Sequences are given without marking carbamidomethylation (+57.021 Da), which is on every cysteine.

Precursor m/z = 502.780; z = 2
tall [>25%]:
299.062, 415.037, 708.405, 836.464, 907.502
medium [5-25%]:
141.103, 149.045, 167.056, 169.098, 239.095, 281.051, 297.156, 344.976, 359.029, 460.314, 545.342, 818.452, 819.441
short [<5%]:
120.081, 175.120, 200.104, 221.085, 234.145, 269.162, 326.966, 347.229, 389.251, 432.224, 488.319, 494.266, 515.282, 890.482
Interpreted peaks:
  175.120 y1
  389.251 y3
  488.319 y4
  545.342 y5
  708.405 y6
  836.464 y7
  907.502 y8
  169.098 b2
  297.156 b3
  818.452 y7-H2O
  819.441 y7-NH3
  890.482 y8-NH3
  141.103 a2
  269.162 a3
  494.266 prec-NH3++
  200.104 internal AQ
Match: PAQYGVTLR, 99%
Formula: C45H73N13O13 | Backbone bonds with an ion: 7 of 8 | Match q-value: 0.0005 | Measured neutral mass: 1003.545 Da | Order taken from the database: T7-L8

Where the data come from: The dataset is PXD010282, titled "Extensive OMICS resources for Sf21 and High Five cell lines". The study covers Spodoptera frugiperda and Trichoplusia ni. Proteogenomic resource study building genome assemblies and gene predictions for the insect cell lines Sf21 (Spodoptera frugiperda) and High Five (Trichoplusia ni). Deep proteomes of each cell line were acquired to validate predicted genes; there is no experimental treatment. Experimental condition: strain: High Five; material: cells; extract: tryptic peptides, high pH reversed-phase prefractionated; method: MaxQuant Andromeda peak list, HCD FTMS. Digestion: trypsin. These are deconvoluted peaks, so an ion of higher charge, the precursor included, can appear at its 1+ m/z.